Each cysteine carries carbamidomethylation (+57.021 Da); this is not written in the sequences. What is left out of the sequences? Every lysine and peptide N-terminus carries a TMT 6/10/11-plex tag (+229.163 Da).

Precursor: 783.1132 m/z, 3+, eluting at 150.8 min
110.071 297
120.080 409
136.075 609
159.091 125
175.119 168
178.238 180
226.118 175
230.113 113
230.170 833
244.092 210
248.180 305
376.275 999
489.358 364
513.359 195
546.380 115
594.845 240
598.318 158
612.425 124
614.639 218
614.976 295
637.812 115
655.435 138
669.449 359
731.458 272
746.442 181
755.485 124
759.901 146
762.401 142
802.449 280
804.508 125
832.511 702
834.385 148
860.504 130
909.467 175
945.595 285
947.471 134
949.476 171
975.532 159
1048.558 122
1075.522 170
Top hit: IVAVGYINEAIDEGNALK (confidence 99%)
Modifications: only the fixed ones
Molecular formula: C100[13C]8H177N23[15N]2O32
Calculated monoisotopic mass: 2346.3201 Da
Precursor mass error: -1.0 ppm
Explained intensity: 51%
Bonds covered: 10 of 17
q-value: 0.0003
Protein: IQ motif containing GTPase activating protein 2 (IQGAP2, A0ABI7Z515)
Residues whose order the peaks leave open: I1-A3, N8-I11, G14-A16
Fragment annotation: 376.275 is y1; 489.358 is y2; 731.458 is y5; 860.504 is y6; 975.532 is y7; 513.359 is b3; 612.425 is b4; 669.449 is b5; 832.511 is b6; 945.595 is b7; 244.092 is NE internal; 136.075 is immonium Y; 230.170 is whole tag

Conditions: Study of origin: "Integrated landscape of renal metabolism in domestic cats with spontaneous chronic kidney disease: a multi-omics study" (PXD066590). Origin (species): Felis catus. Experimental condition: material: kidney cortex. The digesting enzyme was trypsin. Run on Orbitrap Fusion Lumos.